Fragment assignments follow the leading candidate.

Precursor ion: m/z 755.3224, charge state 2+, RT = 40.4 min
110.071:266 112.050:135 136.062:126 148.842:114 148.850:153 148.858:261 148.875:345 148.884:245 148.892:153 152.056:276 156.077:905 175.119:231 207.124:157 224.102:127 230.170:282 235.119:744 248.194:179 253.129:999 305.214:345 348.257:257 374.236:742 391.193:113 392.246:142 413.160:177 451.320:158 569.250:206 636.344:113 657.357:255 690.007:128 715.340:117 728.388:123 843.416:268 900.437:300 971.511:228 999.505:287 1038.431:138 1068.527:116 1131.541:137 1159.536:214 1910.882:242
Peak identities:
- 156.077: y1+
- 253.129: y2+
- 413.160: y3+
- 569.250: y5+
- 1038.431: y9+
- 235.119: y2-H2O+
- 728.388: b4-H3PO4+
- 843.416: b5-H3PO4+
- 900.437: b6-H3PO4+
- 999.505: b7-H3PO4+
- 1159.536: b8-H3PO4+
- 110.071: immonium H
- 305.214: whole tag
Peptide: (+304.21)-S(+79.97)PQEDGVC(+57.02)PH
Confidence: 0.99
Modified residues: a TMTpro tag on the N-terminus, phosphorylation on S1 and carbamidomethylation on C8
Elemental formula: C53[13C]7H94N15[15N]2O24PS
Precursor error: +0.7 ppm
Share of listed intensity explained: 47%
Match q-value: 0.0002
Protein: Sorting nexin-8 (Snx8, Q8CFD4)
Species: Mus musculus

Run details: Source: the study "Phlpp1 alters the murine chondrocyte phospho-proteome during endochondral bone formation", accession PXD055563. The specimen is from Mus musculus. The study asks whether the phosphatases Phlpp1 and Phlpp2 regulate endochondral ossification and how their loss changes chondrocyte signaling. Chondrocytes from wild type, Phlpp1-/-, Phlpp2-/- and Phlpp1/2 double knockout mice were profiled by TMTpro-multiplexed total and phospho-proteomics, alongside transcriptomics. Proteins were cut into peptides with trypsin. Instrument of acquisition: Orbitrap Fusion Lumos.